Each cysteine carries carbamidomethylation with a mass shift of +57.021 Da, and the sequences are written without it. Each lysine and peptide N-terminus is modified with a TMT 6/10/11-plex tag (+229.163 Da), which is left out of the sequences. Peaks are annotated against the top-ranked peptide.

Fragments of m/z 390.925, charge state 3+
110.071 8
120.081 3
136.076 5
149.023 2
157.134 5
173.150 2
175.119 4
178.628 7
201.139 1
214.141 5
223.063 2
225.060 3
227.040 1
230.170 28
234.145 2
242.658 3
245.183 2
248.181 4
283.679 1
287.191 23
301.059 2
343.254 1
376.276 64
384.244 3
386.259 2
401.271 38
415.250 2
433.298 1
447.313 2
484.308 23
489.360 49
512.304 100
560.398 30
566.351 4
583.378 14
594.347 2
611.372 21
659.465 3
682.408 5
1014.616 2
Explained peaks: 230.170: whole tag; 245.183: y2++; 287.191: b1; 376.276: y1; 384.244: b2; 484.308: a3; 489.360: y2; 512.304: b3; 560.398: y3; 583.378: a4; 594.347: b4-NH3; 611.372: b4; 659.465: y4; 682.408: b5
Candidate sequences:
1. GPQVALK: 0.98
Modifications: only the fixed ones
Chemical formula: C48[13C]8H97N11[15N]2O13
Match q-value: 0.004
From protein: Neuroblast differentiation-associated protein AHNAK (AHNAK, Q09666)
Taxon: Homo sapiens
Order not shown by the fragments: none

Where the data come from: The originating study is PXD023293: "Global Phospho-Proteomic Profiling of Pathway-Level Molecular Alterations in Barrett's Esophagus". The sample derives from Homo sapiens. Sample details: material: esophageal biopsy; multiplexed: Barrett's esophagus, paired adjacent normal and non-Barrett's control biopsies. Protein digestion was performed with trypsin. MS used: Q Exactive HF-X. The software merged each recognised isotope cluster into one peak at charge 1.